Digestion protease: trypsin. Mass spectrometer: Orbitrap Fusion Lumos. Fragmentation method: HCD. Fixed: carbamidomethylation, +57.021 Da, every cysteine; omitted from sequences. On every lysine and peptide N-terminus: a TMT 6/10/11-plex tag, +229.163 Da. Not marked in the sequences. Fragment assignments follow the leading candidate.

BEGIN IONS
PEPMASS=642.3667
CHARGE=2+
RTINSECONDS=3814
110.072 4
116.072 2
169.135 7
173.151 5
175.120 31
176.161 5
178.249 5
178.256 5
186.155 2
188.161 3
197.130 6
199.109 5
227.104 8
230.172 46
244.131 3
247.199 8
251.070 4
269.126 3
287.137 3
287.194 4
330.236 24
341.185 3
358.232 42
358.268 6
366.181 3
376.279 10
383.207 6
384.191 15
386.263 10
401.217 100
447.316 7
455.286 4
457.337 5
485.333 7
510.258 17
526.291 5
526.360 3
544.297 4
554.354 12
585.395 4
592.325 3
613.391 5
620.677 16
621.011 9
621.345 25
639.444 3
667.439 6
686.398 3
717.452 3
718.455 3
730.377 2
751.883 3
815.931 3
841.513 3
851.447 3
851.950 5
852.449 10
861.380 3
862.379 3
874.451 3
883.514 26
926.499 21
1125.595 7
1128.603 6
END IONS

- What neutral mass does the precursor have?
  It is 1282.719 Da, since (m/z − 1.00728) × 2 gives that value.

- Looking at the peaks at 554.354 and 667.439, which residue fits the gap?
  Observed 113.085, residue mass 113.084, matched to leucine or isoleucine (L/I).

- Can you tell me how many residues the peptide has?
  9 residues.

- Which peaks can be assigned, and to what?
  175.120: y1 +R, 401.217: y3 +PE, 730.377: y6 +ITD, 926.499: y8 +PV, 358.232: b1 +Q, 455.286: b2 +P, 554.354: b3 +V, 667.439: b4 +I, 883.514: b6 +TD, 287.137: y2-NH3, 383.207: y3-H2O, 384.191: y3-NH3, 330.236: a1, 526.360: a3, 639.444: a4, 169.135: int PV-CO, 197.130: int PV, 199.109: int PE-CO, 227.104: int PE, 526.291: int PVITD, 230.172: cleaved tag

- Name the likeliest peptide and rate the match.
  QPVITDPER
Confidence: near certain

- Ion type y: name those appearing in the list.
  y1, y3, y6 and y8.

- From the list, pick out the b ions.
  b1, b2, b3, b4 and b6.